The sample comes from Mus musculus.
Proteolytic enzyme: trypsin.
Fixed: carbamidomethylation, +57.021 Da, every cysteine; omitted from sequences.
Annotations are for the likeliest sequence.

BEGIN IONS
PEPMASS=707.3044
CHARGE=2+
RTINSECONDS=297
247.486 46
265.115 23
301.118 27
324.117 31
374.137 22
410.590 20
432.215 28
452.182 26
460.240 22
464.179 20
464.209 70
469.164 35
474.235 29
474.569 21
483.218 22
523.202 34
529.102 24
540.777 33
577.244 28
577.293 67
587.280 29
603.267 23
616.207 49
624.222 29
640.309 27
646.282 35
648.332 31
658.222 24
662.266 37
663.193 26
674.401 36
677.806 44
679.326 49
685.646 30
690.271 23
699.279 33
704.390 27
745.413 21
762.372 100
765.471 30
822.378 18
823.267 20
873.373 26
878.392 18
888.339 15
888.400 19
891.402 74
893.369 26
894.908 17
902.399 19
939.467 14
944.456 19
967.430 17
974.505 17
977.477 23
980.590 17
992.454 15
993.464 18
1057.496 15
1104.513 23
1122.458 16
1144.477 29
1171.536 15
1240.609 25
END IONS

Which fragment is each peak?
265.115 a2, 464.209 y4, 523.202 b4, 577.293 y5, 648.332 y6, 762.372 y7, 992.454 y9, 993.464 y9 13C

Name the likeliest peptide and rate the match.
EYETENAISSDR
P(correct): 99%

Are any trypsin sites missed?
Zero.

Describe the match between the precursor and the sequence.
The mass error is -8.0 ppm, as the calculated m/z is 707.3101.